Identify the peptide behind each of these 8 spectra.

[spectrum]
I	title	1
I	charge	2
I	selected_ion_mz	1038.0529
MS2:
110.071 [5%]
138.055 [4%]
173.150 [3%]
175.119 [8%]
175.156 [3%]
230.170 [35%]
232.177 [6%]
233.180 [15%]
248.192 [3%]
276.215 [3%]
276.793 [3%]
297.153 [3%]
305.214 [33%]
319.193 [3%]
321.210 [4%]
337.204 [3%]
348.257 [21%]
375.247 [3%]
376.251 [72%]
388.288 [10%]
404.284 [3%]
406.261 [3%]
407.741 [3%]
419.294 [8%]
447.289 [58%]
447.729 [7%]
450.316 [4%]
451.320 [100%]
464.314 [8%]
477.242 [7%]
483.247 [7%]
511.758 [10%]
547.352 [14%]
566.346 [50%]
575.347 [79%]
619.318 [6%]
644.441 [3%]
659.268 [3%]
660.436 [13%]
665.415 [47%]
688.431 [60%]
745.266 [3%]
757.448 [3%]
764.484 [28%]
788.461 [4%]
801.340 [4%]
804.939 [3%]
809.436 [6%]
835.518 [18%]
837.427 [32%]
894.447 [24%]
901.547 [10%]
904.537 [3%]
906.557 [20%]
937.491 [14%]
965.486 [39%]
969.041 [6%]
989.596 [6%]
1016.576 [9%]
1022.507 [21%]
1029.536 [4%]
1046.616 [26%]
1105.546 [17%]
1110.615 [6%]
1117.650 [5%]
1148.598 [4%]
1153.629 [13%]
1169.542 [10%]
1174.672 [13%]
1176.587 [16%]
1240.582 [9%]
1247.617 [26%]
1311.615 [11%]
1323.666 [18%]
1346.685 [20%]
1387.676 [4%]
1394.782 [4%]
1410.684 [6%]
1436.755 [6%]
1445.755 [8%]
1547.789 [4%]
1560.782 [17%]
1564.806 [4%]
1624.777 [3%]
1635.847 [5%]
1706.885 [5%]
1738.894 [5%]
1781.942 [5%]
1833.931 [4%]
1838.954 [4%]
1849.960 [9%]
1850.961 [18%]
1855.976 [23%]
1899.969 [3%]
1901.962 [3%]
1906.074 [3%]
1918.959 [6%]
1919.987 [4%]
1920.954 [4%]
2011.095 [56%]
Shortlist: {"[+304.2071]-AAQLC[+45.9877]GAGM[+15.9949]AAVVDK[+304.2071]": "90%"}
Peak annotations: 451.320 y1; 566.346 y2; 665.415 y3; 764.484 y4; 835.518 y5; 906.557 y6; 1110.615 y8; 1387.676 y11; 376.251 b1; 447.289 b2; 575.347 b3; 688.431 b4; 837.427 b5; 894.447 b6; 965.486 b7; 1022.507 b8; 1169.542 b9; 1240.582 b10; 1311.615 b11; 1410.684 b12; 1624.777 b14; 989.596 y7-CH4SO; 1046.616 y8-CH4SO; 1117.650 y9-CH4SO; 1174.672 y10-CH4SO; 1323.666 y11-CH4SO; 1436.755 y12-CH4SO; 1564.806 y13-CH4SO; 1635.847 y14-CH4SO; 1105.546 b9-CH4SO; 1176.587 b10-CH4SO; 1247.617 b11-CH4SO; 1346.685 b12-CH4SO; 1445.755 b13-CH4SO; 1560.782 b14-CH4SO; 348.257 a1; 419.294 a2; 547.352 a3; 660.436 a4; 809.436 a5; 937.491 a7; 1029.536 precursor-NH3 2+; 305.214 intact tag

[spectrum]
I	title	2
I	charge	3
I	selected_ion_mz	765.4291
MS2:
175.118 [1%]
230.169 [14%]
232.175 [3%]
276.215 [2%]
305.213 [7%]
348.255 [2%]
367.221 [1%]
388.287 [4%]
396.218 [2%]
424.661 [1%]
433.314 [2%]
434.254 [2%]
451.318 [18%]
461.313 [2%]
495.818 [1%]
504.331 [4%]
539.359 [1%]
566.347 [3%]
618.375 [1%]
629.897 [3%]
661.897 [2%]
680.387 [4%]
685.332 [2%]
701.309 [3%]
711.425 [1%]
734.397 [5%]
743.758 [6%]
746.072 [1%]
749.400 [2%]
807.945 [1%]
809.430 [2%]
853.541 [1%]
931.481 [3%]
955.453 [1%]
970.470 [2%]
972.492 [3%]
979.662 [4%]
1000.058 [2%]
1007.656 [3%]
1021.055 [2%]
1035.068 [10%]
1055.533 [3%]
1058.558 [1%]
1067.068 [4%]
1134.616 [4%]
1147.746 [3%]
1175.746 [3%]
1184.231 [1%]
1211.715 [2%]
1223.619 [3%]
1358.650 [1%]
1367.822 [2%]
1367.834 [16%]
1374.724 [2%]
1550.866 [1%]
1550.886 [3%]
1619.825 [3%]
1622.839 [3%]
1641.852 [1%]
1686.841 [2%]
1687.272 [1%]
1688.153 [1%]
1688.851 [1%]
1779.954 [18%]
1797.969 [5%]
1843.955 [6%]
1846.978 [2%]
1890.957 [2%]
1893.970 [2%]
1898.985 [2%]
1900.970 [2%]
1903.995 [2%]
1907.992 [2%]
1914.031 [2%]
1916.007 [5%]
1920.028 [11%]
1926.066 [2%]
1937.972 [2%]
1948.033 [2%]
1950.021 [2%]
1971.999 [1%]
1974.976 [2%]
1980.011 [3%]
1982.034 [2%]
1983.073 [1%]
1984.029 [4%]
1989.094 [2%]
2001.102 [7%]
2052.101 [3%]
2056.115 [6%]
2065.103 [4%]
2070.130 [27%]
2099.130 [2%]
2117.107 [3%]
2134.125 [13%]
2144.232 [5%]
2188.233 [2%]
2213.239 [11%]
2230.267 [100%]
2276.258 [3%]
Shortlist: {"(+304.21)-RK(+304.21)NPAM(+15.99)YENDK(+304.21)": "90%"}
Bonds covered: 8 of 10; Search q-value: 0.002
Peak annotations: 451.318 y1; 566.347 y2; 680.387 y3; 809.430 y4; 972.492 y5; 461.313 b1; 1007.656 b3; 504.331 b3 2+; 1175.746 b5; 661.897 b6 2+; 807.945 b8 2+; 1843.955 b10; 1055.533 y6-CH4SO; 1223.619 y8-CH4SO; 495.818 b3-NH3 2+; 1550.886 b8-CH4SO; 1779.954 b10-CH4SO; 433.314 a1; 979.662 a3; 1147.746 a5; 305.213 intact tag

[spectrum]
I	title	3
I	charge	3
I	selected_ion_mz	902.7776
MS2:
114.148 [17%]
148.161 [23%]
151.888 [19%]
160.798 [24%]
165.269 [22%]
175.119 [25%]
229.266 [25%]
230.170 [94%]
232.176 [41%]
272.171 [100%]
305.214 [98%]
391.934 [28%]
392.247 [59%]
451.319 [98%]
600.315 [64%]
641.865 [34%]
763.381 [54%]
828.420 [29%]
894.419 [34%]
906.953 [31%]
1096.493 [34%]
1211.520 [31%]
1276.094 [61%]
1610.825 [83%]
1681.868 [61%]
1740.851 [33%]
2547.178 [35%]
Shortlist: {"[+304.2071]-SENK[+304.2071]NEGQDAMMYC[+45.9877]K[+304.2071]": "90%"}
Peak annotations: 451.319 y1; 600.315 y2; 763.381 y3; 894.419 y4; 1096.493 y6; 1211.520 y7; 392.247 b1; 1610.825 b9; 1681.868 b10; 906.953 b11 2+; 305.214 intact tag

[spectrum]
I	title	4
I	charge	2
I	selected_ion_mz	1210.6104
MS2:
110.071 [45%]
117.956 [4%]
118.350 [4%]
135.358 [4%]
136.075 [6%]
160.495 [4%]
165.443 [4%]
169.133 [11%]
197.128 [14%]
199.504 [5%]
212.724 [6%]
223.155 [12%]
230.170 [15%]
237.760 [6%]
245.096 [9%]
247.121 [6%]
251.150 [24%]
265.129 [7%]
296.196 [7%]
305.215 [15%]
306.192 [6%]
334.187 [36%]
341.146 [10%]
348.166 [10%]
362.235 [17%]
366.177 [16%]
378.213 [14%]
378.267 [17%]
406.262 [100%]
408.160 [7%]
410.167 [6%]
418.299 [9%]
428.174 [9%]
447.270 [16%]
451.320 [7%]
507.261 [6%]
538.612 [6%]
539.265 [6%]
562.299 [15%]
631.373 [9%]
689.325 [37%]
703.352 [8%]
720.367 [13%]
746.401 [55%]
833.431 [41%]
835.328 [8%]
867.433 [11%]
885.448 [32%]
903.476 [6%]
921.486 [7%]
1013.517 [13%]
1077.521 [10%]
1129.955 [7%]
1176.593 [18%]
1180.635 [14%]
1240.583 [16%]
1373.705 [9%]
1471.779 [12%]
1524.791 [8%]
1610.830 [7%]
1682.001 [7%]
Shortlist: {"(+304.21)-TPQDSPM(+15.99)YPVVPVHLDGTF": "90%"}
Bonds covered: 8 of 18; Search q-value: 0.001
Peak annotations: 689.325 y6; 885.448 y8; 1180.635 y11; 406.262 b1; 631.373 b3; 746.401 b4; 833.431 b5; 1077.521 b7; 1240.583 b8; 867.433 y8-H2O; 1610.830 y15-CH4SO; 1013.517 b7-CH4SO; 1176.593 b8-CH4SO; 1471.779 b11-CH4SO; 378.267 a1; 169.133 internal PV-CO; 197.128 internal PV; 223.155 internal HL-CO; 245.096 internal PM(+15.99); 251.150 internal HL; 296.196 internal PVV; 334.187 internal PVH; 341.146 internal PQD; 366.177 internal HLD; 408.160 internal PM(+15.99)Y; 428.174 internal PQDS; 447.270 internal PVHL; 562.299 internal PVHLD; 703.352 internal PM(+15.99)YPVV; 110.071 immonium H; 136.075 immonium Y; 305.215 intact tag

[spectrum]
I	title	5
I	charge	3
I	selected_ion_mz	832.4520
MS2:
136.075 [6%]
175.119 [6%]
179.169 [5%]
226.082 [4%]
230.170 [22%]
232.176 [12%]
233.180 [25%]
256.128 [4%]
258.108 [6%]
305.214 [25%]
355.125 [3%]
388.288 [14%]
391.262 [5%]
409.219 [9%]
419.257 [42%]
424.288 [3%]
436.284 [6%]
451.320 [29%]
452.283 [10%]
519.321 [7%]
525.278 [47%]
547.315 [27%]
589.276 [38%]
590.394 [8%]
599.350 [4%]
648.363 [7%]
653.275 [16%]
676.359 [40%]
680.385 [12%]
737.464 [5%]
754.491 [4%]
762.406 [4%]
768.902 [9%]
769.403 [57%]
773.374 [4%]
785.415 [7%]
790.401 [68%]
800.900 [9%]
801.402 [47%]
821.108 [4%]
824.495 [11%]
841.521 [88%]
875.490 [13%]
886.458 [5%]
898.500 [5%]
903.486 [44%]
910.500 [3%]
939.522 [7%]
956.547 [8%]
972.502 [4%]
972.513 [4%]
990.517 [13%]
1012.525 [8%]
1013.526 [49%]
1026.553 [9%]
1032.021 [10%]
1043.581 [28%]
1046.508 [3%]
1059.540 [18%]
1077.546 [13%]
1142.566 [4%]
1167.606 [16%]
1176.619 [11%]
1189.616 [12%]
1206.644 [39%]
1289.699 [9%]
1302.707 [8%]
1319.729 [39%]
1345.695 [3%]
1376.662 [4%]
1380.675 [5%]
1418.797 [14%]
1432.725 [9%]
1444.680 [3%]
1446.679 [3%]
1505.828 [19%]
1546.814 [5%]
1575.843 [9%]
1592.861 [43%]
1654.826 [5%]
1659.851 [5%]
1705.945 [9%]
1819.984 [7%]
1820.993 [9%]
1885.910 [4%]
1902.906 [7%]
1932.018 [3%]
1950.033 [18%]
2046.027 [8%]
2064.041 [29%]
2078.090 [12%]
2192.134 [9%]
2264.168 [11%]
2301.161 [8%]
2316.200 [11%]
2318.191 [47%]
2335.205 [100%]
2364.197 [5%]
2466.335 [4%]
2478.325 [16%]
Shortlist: {"(+304.21)-NQENISSVLYSDSFRK(+304.21)": "99%"}
Bonds covered: 14 of 15; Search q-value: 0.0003
Peak annotations: 451.320 y1; 754.491 y3; 841.521 y4; 956.547 y5; 1043.581 y6; 1206.644 y7; 1319.729 y8; 1418.797 y9; 1505.828 y10; 1592.861 y11; 1705.945 y12; 1819.984 y13; 910.500 y13 2+; 419.257 b1; 547.315 b2; 676.359 b3; 790.401 b4; 903.486 b5; 990.517 b6; 1077.546 b7; 1176.619 b8; 1289.699 b9; 1654.826 b12; 590.394 y2-NH3; 737.464 y3-NH3; 824.495 y4-NH3; 939.522 y5-NH3; 1026.553 y6-NH3; 1189.616 y7-NH3; 1302.707 y8-NH3; 1575.843 y11-NH3; 1932.018 y14-NH3; 773.374 b4-NH3; 886.458 b5-NH3; 972.502 b6-H2O; 1059.540 b7-H2O; 391.262 a1; 519.321 a2; 648.363 a3; 762.406 a4; 875.490 a5; 258.108 internal QE; 136.075 immonium Y; 305.214 intact tag; 1820.993 y13 isotope

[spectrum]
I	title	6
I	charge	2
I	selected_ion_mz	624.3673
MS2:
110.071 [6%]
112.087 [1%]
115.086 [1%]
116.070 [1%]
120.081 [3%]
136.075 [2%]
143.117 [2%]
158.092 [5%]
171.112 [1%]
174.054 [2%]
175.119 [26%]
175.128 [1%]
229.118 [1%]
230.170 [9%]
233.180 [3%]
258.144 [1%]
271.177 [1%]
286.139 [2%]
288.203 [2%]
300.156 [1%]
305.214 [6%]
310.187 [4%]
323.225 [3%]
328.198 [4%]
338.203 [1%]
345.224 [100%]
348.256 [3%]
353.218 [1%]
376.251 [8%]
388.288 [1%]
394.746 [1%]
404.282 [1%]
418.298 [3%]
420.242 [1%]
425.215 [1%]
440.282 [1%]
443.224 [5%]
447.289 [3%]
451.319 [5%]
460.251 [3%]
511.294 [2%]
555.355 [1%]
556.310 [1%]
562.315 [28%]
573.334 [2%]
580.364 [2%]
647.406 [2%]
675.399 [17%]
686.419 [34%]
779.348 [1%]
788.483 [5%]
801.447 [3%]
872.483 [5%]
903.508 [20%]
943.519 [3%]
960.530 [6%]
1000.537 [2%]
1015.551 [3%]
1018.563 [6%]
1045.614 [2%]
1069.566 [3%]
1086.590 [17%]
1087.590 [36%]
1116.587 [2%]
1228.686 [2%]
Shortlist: {"(+304.21)-AADIIDGLR": "99%"}
Bonds covered: 8 of 8; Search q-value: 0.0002
Peak annotations: 175.119 y1; 288.203 y2; 345.224 y3; 460.251 y4; 573.334 y5; 686.419 y6; 801.447 y7; 872.483 y8; 376.251 b1; 447.289 b2; 562.315 b3; 675.399 b4; 788.483 b5; 903.508 b6; 960.530 b7; 158.092 y1-NH3; 271.177 y2-NH3; 328.198 y3-NH3; 443.224 y4-NH3; 556.310 y5-NH3; 348.256 a1; 647.406 a4; 143.117 internal GL-CO; 171.112 internal GL; 229.118 internal DI; 286.139 internal IDG; 300.156 internal ADI; 112.087 immonium R-NH3; 305.214 intact tag

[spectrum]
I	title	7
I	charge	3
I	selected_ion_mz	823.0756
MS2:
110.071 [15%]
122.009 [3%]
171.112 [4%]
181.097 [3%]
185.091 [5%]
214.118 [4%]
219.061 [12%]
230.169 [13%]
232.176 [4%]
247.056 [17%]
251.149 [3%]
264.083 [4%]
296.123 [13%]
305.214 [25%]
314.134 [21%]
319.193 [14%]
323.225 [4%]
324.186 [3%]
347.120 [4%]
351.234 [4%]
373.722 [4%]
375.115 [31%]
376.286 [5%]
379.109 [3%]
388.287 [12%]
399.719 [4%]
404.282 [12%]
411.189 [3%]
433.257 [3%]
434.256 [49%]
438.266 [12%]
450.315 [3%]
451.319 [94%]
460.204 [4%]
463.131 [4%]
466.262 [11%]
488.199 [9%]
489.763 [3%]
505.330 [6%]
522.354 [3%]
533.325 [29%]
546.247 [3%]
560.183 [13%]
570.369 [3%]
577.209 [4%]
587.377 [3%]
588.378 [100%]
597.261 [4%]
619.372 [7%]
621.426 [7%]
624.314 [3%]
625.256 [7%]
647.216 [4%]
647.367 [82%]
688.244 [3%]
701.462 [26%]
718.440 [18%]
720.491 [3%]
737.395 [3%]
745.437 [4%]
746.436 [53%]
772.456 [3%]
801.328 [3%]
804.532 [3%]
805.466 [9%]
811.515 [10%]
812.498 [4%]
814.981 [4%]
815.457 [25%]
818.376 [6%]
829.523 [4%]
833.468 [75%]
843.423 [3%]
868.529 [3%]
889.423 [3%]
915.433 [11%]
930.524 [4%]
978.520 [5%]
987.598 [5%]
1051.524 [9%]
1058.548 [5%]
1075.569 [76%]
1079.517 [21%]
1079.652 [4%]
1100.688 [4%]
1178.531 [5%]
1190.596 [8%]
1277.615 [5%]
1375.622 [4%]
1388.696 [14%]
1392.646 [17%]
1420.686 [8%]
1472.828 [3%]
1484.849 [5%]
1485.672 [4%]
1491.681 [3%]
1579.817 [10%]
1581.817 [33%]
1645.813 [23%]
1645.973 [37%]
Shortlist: {"[+304.2071]-EVNVSPC[+45.9877]PTDPC[+45.9877]QLHK[+304.2071]": "90%"}
Peak annotations: 451.319 y1; 588.378 y2; 701.462 y3; 351.234 y3 2+; 829.523 y4; 978.520 y5; 489.763 y5 2+; 1075.569 y6; 1190.596 y7; 1388.696 y9; 434.256 b1; 533.325 b2; 647.367 b3; 746.436 b4; 833.468 b5; 930.524 b6; 1079.517 b7; 1277.615 b9; 1392.646 b10; 570.369 y2-H2O; 811.515 y4-H2O; 812.498 y4-NH3; 1058.548 y6-NH3; 815.457 b5-H2O; 1375.622 b10-NH3; 505.330 a2; 619.372 a3; 718.440 a4; 1051.524 a7; 185.091 internal SP; 214.118 internal VN; 219.061 internal PC[+45.9877]-CO; 247.056 internal PC[+45.9877]; 251.149 internal LH; 296.123 internal PTD-H2O; 314.134 internal PTD; 375.115 internal PC[+45.9877]Q; 411.189 internal PTDP; 463.131 internal C[+45.9877]PTD; 488.199 internal PC[+45.9877]QL; 560.183 internal PC[+45.9877]PTD; 625.256 internal PC[+45.9877]QLH; 688.244 internal PTDPC[+45.9877]Q; 110.071 immonium H; 305.214 intact tag

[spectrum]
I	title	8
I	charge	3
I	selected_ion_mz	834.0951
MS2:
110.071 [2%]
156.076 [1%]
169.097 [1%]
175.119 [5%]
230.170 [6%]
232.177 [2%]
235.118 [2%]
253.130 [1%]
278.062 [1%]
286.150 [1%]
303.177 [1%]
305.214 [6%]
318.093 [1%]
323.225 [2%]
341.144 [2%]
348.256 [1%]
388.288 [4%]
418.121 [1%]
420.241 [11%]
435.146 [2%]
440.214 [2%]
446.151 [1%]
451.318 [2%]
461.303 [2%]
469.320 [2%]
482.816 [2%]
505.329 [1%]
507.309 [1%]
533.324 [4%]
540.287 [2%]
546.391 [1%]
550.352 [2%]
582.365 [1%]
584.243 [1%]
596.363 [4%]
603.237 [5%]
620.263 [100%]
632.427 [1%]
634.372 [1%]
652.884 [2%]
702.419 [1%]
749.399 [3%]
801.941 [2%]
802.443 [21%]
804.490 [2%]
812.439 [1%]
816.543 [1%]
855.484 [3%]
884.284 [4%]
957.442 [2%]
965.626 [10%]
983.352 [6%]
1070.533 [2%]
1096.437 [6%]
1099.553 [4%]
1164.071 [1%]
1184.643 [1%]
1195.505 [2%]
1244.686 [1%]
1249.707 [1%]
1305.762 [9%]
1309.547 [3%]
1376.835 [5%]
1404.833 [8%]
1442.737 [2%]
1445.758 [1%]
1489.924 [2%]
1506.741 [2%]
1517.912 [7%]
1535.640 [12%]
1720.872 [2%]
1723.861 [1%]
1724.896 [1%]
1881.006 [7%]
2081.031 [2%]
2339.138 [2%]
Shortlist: {"[+304.2071]-DLK[+304.2071]PENVLVC[+45.9877]DPAC[+45.9877]QR": "90%"}
Peak annotations: 175.119 y1; 303.177 y2; 620.263 y5; 884.284 y7; 983.352 y8; 1096.437 y9; 1195.505 y10; 1309.547 y11; 1535.640 y13; 2081.031 y15; 420.241 b1; 533.324 b2; 965.626 b3; 596.363 b5 2+; 1305.762 b6; 1404.833 b7; 1517.912 b8; 1881.006 b11; 1099.553 b14 2+; 286.150 y2-NH3; 435.146 y3-NH3; 603.237 y5-NH3; 505.329 a2; 1376.835 a7; 1489.924 a8; 169.097 internal PA; 278.062 internal C[+45.9877]Q; 318.093 internal PAC[+45.9877]; 341.144 internal PEN; 440.214 internal PENV; 446.151 internal PAC[+45.9877]Q; 546.391 internal LK[+304.2071]; 305.214 intact tag

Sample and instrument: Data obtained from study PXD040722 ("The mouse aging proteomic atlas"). This sample is of Mus musculus origin. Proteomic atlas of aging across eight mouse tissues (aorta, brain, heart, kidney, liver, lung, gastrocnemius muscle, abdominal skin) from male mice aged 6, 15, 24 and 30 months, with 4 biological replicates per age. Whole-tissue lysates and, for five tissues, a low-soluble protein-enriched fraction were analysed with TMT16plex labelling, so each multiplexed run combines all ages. Cleavage enzyme: trypsin. Measured on Orbitrap Fusion Lumos.